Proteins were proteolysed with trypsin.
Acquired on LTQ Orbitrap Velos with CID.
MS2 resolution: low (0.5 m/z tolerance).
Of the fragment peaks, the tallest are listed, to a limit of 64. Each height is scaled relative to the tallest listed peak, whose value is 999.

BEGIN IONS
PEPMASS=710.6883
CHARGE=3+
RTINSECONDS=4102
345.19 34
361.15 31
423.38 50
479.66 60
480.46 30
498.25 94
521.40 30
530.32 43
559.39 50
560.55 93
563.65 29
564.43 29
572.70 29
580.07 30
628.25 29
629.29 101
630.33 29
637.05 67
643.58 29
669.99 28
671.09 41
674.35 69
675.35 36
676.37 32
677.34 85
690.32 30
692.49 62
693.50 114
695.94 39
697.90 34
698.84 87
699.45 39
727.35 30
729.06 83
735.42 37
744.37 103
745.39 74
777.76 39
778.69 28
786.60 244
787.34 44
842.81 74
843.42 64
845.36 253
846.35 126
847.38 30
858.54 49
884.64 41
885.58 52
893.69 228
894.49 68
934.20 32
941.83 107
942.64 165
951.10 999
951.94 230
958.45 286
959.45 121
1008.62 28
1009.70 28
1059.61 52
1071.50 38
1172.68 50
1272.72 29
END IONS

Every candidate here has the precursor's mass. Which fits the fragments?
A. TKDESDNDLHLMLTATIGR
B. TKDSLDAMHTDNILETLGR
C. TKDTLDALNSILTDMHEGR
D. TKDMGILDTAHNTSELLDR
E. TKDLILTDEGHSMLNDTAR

Candidate C. The b and y ions that match come to 6 for A, 6 for B, 28 for C, 5 for D and 5 for E.

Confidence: 99%
Peak assignments:
| m/z | ion |
|---|---|
| 951.10 | y17++ |
| 958.45 | y8+ |
| 845.36 | y7+ |
| 786.60 | y14++ |
| 893.69 | y16++ |
| 846.35 | y7+ iso1 |
| 959.45 | y8+ iso1 |
| 693.50 | y12++ |
| 744.37 | y6+ |
| 629.29 | y5+ |
| 498.25 | y4+ |
| 677.34 | y18+++ |
| 729.06 | y13++ |
| 674.35 | b6+ |
| 637.05 | y11++ |
| 885.58 | b16++ |
| 1059.61 | b10+ |
| 559.39 | b5+ |
| 1172.68 | b11+ |
| 858.54 | b8+ |
| 530.32 | b10++ |
| 1071.50 | y9+ |
| 675.35 | b6+ iso1 |
| 345.19 | b3+ |
| 361.15 | y3+ |
| 1272.72 | y11+ |
| 630.33 | y5+ iso1 |